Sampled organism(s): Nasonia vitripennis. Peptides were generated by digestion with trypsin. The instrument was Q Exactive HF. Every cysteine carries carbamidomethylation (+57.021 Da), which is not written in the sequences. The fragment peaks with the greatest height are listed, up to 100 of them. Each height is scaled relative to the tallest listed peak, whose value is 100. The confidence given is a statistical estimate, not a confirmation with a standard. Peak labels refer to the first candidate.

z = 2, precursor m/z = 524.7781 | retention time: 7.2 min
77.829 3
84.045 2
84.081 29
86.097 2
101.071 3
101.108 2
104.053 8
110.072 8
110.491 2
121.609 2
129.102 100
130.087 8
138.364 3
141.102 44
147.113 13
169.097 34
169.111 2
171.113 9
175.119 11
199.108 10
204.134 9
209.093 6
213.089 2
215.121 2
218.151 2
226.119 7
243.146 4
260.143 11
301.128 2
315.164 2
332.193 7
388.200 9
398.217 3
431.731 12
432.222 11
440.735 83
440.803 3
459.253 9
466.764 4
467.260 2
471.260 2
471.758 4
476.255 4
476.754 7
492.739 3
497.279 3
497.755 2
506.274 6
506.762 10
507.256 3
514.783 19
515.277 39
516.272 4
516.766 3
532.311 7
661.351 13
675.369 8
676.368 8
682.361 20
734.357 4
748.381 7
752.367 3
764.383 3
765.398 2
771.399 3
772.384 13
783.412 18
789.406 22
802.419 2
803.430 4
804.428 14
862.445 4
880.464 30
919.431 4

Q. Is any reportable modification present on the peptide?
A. Negative.

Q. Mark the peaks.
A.
y1	147.113
y2	204.134
y3	332.193
y5	532.311
y6	661.351
y7	789.406
y8++	459.253
b2	260.143
b3	388.200
y1-H2O	129.102
y1-NH3	130.087
y3-NH3	315.164
y5-NH3	515.277
y7-H2O	771.399
y7-NH3	772.384
prec-NH3++	516.272
immonium E-H2O	84.045
immonium K-NH3	84.081
immonium Q	101.071
immonium K	101.108
immonium M	104.053

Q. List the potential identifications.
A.
1) MKQETVQGK, probability 99%

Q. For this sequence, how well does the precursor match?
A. m/z (calc) = 524.7764; error = +3.2 ppm.